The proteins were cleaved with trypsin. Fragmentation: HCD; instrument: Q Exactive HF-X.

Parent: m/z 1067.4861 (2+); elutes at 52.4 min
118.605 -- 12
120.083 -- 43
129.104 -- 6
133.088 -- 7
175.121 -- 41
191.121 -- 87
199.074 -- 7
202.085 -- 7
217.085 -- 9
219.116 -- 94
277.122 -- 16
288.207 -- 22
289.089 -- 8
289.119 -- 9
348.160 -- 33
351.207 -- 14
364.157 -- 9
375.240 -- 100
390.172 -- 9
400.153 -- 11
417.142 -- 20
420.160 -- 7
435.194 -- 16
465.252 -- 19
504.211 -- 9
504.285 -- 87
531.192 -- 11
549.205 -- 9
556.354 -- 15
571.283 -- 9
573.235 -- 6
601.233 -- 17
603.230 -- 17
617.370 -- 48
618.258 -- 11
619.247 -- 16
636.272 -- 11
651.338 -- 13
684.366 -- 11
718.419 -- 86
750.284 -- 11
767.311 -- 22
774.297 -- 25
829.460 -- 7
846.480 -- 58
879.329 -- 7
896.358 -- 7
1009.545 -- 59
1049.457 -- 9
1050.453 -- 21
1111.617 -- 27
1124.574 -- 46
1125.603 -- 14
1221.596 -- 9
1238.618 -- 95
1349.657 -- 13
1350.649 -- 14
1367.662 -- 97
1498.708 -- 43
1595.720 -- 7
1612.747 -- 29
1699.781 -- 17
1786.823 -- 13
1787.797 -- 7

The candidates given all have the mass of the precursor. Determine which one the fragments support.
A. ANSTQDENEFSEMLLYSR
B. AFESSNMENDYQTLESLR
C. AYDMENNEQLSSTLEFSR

Final answer: B, AFESSNMENDYQTLESLR.

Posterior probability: 0.99
Annotated peaks:
ion	m/z
immonium F	120.083
y1	175.121
a2	191.121
internal-ES-H2O	199.074
internal-SN	202.085
internal-ES	217.085
b2	219.116
internal-FE	277.122
y2	288.207
internal-SSN	289.119
b3	348.160
internal-FES	364.157
y3	375.240
internal-SSNM	420.160
b4	435.194
b5-H2O	504.211
y4	504.285
y5	617.370
b6-H2O	618.258
b6-NH3	619.247
b6	636.272
y6	718.419
b7-NH3	750.284
b7	767.311
y7-NH3	829.460
y7	846.480
b8-NH3	879.329
b8	896.358
y8	1009.545
y9	1124.574
y10-NH3	1221.596
y10	1238.618
y11-H2O	1349.657
y11-H2O M+1	1350.649
y11	1367.662
y12	1498.708
y13-NH3	1595.720
y13	1612.747
y14	1699.781
y15	1786.823